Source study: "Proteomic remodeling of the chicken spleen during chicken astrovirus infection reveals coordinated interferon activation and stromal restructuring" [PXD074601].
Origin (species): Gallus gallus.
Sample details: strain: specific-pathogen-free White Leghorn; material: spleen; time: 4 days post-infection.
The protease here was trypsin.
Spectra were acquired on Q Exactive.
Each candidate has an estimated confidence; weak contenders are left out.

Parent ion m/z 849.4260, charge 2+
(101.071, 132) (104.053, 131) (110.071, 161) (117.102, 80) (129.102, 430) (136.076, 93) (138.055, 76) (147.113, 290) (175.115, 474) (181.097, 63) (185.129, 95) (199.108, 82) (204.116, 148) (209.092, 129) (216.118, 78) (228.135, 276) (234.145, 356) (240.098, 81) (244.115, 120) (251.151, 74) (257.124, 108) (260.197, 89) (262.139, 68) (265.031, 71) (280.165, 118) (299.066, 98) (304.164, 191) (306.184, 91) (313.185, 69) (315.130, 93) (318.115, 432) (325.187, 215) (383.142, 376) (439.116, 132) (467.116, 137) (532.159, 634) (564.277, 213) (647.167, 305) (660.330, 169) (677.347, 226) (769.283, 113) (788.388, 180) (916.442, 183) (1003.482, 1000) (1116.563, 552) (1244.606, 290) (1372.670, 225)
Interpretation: EPVQQLSQQQVEER
Certainty: confident, 99%
Could also be: none
PTMs: none; Molecular formula: C70H116N22O27; Precursor mass error: -0.3 ppm; Bond coverage: 9 of 13; Protein match: Spermidine synthase (SRM, A0A1D5NY06); Location: 254-267; Taxon: Gallus gallus; Observed mass: 1696.837 Da
Ions assigned:
- imm. Q, 101.071
- y1, 175.115
- a2, 199.108
- b2-18, 209.092
- y2, 304.164
- int(PVQ), 325.187
- b5-18, 564.277
- y5, 660.330
- y6, 788.388
- y7, 916.442
- y8, 1003.482
- y9, 1116.563
- y10, 1244.606
- y11, 1372.670